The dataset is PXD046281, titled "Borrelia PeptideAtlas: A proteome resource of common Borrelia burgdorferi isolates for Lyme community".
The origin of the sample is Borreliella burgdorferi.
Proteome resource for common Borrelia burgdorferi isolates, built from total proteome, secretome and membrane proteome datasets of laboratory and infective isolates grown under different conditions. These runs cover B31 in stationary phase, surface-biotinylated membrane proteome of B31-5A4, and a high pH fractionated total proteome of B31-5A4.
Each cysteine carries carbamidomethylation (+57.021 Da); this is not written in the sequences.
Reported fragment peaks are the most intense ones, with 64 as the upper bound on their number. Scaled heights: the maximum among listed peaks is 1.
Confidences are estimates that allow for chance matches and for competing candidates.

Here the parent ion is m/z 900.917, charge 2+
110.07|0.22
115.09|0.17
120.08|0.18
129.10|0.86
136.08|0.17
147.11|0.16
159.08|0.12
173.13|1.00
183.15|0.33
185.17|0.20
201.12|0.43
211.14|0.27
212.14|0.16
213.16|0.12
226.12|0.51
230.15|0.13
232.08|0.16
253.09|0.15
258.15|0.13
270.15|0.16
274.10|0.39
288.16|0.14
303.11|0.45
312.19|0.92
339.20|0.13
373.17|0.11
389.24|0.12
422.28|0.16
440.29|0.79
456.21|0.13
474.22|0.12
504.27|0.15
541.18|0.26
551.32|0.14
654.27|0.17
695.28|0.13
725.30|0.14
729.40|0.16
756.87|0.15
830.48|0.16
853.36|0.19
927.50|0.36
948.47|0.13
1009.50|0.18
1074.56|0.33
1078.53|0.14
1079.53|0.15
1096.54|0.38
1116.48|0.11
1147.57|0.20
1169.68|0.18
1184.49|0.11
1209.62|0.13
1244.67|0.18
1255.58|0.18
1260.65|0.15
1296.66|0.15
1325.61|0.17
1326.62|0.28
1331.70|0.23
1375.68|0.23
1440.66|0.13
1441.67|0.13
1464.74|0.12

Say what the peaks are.
y1 147.11, y3 389.24, y4 504.27, y8 948.47, y10 1147.57, y11 1260.65, y12 1375.68, y13 2+ 756.87, b4 541.18, b5 654.27, b6 725.30, b7 853.36, b10 1184.49, y1-H2O 129.10, y2-H2O 258.15, H immonium 110.07

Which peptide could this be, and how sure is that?
[+42.0106]-N[+0.9840]MHDLAQMAEIDLEK
Estimated probability: 0.90
Not ruled out: nothing close

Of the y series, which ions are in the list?
y1, y3, y4, y8, y10, y11, y12 and y13.